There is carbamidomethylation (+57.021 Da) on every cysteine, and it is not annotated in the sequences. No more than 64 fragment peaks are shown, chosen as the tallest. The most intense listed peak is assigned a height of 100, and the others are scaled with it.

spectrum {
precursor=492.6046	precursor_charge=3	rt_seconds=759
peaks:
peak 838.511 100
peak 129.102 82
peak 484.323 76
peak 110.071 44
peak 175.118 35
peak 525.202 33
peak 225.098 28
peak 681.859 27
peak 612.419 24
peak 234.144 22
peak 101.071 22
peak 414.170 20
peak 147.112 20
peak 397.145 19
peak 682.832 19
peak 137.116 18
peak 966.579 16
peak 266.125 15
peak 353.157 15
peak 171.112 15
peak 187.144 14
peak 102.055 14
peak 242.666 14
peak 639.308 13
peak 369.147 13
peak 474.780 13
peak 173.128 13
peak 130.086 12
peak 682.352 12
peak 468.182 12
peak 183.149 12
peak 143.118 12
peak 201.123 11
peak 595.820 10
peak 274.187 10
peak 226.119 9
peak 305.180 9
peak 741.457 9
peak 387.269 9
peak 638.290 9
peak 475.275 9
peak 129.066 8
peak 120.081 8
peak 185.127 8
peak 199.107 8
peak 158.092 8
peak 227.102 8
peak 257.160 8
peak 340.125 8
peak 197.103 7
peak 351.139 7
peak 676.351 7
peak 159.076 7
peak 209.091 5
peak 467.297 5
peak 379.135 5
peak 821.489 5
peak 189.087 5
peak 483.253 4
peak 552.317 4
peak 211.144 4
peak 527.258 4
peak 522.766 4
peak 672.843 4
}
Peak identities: imm Q = 101.071 | imm E = 102.055 | imm H = 110.071 | a2 = 143.118 | y1-NH3 = 158.092 | b2 = 171.112 | y1 = 175.118 | int PL-CO = 183.149 | int SH-CO = 197.103 | int PE-CO = 199.107 | int PE-H2O = 209.091 | int PL = 211.144 | int SH = 225.098 | int QP = 226.119 | int PE = 227.102 | y4^2+ = 242.666 | y2-NH3 = 257.160 | int HQ = 266.125 | y2 = 274.187 | int N[Deamidated]SH = 340.125 | int SHQ = 353.157 | y3 = 387.269 | int GN[Deamidated]SH = 397.145 | y4-NH3 = 467.297 | int N[Deamidated]SHQ = 468.182 | y8-H2O^2+ = 474.780 | y8-NH3^2+ = 475.275 | int QPEK = 483.253 | y4 = 484.323 | y9^2+ = 552.317 | y5 = 612.419 | b6 = 638.290 | y12^2+ = 681.859 | y6 = 741.457 | y7-NH3 = 821.489 | y7 = 838.511 | y8 = 966.579
Putative peptide: LGN[Deamidated]SHQPEKPLVR (0.95)
Calculated monoisotopic mass: 1474.7892 Da; Precursor mass error: +1.9 ppm; Bonds covered: 11 of 12; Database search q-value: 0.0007; Source protein: Double-strand break repair protein MRE11 (MRE11, P49959); Residues: 352-364; Measured neutral mass: 1474.792 Da; Stretches of unproven order: N3-S4

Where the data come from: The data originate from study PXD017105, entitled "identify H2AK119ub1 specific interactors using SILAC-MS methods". The material is from Homo sapiens. Sample conditions: strain: HEK293T; material: nuclear extract pull-down; extract: mononucleosome pull-down, in-gel digest; bait: H2AK119ub1 mononucleosome and unmodified H2A mononucleosome mixed. Proteolytic enzyme: trypsin. For these measurements the instrument was Q Exactive and fragmentation was done by HCD.